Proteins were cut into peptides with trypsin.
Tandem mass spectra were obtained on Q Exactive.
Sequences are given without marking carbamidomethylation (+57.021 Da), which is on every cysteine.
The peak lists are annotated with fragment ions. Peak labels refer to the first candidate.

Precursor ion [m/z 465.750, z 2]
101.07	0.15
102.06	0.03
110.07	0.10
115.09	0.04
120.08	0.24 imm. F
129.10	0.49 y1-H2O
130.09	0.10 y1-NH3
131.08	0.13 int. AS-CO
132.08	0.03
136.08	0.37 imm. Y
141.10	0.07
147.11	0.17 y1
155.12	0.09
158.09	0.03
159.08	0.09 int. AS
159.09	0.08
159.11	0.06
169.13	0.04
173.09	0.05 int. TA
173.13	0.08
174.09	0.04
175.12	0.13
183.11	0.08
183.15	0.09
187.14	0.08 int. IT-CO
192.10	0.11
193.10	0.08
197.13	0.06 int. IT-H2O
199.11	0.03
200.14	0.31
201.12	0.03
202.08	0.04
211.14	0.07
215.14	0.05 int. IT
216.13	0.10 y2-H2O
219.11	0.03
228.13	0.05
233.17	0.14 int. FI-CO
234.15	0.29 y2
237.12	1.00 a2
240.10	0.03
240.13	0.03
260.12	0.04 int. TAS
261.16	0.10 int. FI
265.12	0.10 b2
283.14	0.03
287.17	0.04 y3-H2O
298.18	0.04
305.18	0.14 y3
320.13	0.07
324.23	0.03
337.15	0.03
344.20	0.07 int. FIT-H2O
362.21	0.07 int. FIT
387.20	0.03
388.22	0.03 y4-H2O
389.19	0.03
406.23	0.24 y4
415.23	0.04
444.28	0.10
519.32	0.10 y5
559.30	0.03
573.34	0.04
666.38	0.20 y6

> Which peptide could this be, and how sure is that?
#1 TYFITASK [99%]

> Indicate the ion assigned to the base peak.
m/z: 237.12 | Ion: a2 | Description: the first 2 residues (TY), charge 1+, minus CO